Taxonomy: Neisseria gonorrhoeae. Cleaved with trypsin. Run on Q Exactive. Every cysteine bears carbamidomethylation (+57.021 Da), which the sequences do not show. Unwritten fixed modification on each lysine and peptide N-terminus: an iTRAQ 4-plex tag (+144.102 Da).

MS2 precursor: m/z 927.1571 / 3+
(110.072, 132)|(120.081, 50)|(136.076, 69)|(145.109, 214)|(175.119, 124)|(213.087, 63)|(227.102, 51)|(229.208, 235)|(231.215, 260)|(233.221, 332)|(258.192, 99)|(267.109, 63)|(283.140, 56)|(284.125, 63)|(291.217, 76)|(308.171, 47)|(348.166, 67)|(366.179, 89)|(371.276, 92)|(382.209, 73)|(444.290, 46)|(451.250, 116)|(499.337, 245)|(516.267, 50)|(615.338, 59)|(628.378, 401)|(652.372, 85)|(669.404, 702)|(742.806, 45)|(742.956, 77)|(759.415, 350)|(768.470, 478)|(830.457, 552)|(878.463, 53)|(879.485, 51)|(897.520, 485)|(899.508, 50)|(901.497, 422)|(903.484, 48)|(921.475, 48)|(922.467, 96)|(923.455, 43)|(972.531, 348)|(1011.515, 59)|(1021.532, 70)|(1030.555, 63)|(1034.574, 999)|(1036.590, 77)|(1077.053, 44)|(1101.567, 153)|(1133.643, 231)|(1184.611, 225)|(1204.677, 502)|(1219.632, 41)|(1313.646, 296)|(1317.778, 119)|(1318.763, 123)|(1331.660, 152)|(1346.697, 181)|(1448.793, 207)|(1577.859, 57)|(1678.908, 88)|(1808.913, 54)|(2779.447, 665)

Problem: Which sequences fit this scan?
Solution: ILQEMAAAETEMLAVHEVPQGVLR
Certainty: 99%

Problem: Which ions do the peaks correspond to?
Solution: 175.119: y1 +R; 444.290: y4 +GVL; 669.404: y6 +PQ; 768.470: y7 +V; 897.520: y8 +E; 1034.574: y9 +H; 1133.643: y10 +V; 1204.677: y11 +A; 1317.778: y12 +L; 1448.793: y13 +M; 1577.859: y14 +E; 1678.908: y15 +T; 258.192: b1 +I; 371.276: b2 +L; 499.337: b3 +Q; 628.378: b4 +E; 759.415: b5 +M; 830.457: b6 +A; 901.497: b7 +A; 972.531: b8 +A; 1101.567: b9 +E; 1331.660: b11 +TE; 652.372: y6-NH3; 1184.611: b10-H2O; 1313.646: b11-H2O; 921.475: prec-NH3³⁺; 2779.447: prec; 267.109: internal HE; 283.140: internal PQG; 308.171: internal AVH; 348.166: internal VHE-H2O; 366.179: internal VHE; 382.209: internal VPQG; 110.072: Imm-H; 145.109: intact tag

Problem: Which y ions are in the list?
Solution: y1, y4, y6, y7, y8, y9, y10, y11, y12, y13, y14 and y15.

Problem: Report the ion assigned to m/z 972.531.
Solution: The peak at m/z 972.531 is b8: the first 8 residues (ILQEMAAA), charge 1+.

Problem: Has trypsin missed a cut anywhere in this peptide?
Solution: The peptide contains none.

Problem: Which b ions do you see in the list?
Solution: b1, b2, b3, b4, b5, b6, b7, b8, b9 and b11.